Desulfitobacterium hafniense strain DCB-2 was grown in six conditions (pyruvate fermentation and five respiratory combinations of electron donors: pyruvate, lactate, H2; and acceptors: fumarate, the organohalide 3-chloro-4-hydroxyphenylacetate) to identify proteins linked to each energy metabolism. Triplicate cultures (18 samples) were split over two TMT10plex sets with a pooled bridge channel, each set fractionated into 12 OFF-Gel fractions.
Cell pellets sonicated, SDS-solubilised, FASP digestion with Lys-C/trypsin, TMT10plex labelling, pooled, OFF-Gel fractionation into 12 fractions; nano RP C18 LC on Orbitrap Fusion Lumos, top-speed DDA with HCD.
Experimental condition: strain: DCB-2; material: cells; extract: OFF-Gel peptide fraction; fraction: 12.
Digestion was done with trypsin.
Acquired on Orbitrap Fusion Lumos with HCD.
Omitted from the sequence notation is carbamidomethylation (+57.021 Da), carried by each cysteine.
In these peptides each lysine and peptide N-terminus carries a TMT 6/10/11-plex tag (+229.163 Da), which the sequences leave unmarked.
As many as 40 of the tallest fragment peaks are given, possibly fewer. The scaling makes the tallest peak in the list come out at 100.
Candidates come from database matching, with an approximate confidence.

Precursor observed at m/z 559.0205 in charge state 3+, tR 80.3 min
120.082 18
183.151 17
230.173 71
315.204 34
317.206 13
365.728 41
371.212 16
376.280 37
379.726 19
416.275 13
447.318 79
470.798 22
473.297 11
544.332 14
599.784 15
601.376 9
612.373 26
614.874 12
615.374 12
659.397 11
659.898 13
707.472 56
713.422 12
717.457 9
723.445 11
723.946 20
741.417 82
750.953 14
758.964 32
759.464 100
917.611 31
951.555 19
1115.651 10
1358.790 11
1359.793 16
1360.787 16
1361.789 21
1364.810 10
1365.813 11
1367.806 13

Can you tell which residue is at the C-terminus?
Lysine, symbol K.

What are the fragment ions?
  376.280 y1
  447.318 y2
  707.472 y4
  917.611 y6
  317.206 b1
  416.275 b2
  473.297 b3
  315.204 b4²⁺
  379.726 b5²⁺
  1115.651 b8
  614.874 b9²⁺
  612.373 b4-NH3
  741.417 b5-NH3
  371.212 b5-NH3²⁺
  951.555 b7-NH3
  120.082 immonium F
  230.173 tag ion
  615.374 b9²⁺ iso1

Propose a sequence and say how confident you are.
* SVGREPIFIAK | 0.99

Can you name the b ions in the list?
b1, b2, b3, b4, b5, b8 and b9.

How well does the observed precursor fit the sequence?
Error in ppm: +9.7 (calculated m/z 559.0151).

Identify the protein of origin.
Glutamate-1-semialdehyde 2,1-aminomutase (hemL, B8G2L6), residues 32 to 42.